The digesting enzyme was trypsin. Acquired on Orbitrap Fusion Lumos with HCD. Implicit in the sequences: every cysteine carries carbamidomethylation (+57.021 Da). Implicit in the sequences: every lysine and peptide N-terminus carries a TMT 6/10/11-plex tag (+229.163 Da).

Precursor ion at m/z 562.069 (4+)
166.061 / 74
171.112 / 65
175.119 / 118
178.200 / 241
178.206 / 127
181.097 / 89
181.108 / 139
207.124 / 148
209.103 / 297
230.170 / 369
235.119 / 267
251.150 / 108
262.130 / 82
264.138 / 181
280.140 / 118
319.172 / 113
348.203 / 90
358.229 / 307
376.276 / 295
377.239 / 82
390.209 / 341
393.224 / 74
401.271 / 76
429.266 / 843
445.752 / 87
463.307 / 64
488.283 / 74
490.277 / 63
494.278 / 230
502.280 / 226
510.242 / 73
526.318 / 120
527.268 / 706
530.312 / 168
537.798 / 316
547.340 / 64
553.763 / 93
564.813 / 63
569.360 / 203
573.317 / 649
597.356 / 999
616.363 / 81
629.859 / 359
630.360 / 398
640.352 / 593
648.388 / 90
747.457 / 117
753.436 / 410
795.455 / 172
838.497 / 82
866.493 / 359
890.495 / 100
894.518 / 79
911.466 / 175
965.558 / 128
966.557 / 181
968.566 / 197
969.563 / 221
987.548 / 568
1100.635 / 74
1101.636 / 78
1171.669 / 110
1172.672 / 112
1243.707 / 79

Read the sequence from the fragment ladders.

The 4+ precursor ion, m/z 562.069, has neutral mass 2244.247 Da.

We read the y series from the C-terminus, starting from water plus a proton (19.018):
y1 175.119: +156.101 = R
y3 319.172: +144.053 = a gap consistent with G + S
y4 390.209: +71.037 = A
y5 527.268: +137.059 = H
y6 640.352: +113.084 = L/I
y7 753.436: +113.084 = L/I
y8 890.495: +137.059 = H
y9 987.548: +97.053 = P
y10 1100.635: +113.087 = L/I
y11 1171.669: +71.034 = A
Gap from the last y ion to MH+: 1073.59 = unidentified residues

The b ions, taken from the N-terminus, build up from a proton (1.007):
b1 358.229: +357.222 = Q with the terminal +229.16
b2 429.266: +71.037 = A
b3 526.318: +97.052 = P
b4 597.356: +71.038 = A
b6 795.455: +198.099 = a gap consistent with P + T
b7 866.493: +71.038 = A

Given the precursor mass, the b ion at 866.493 and the y ion at 1171.669 break bonds that are 208.10 apart: a gap consistent with A + H

So far the sequence reads QAPA<198.099>A<208.10>ALPHLLHA<144.053>R, with masses in place of the unread parts. L is written for L/I.

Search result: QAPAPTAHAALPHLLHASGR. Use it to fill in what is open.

The gap of 198.099 is PT, calculated 198.100.
The gap of 208.10 is HA, calculated 208.096.
The gap of 144.053 is SG, calculated 144.053.
Peptide mass: 2244.244 Da (calculated).

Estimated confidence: confident
Identified fragments: 597.356: b4 | 429.266: b2 | 527.268: y5 | 573.317: b10^2 | 640.352: y6 | 987.548: y9 | 753.436: y7 | 630.360: b11^2 iso1 | 230.170: tag ion | 866.493: b7 | 629.859: b11^2 | 390.209: y4 | 537.798: b9^2 | 358.229: b1 | 209.103: int. AH | 235.119: int. PH | 494.278: y9^2 | 502.280: b8^2 | 569.360: a4 | 264.138: y5^2 | 795.455: b6 | 207.124: int. PH-28 | 181.108: int. AH-28 | 526.318: b3 | 280.140: int. AHA | 175.119: y1 | 319.172: y3 | 1172.672: y11 iso1 | 1171.669: y11 | 251.150: int. HL | 890.495: y8 | 348.203: int. LPH | 445.752: y8^2 | 838.497: a7 | 1101.636: y10 iso1 | 401.271: a2 | 393.224: int. HAAL | 1100.635: y10 | 510.242: y5-17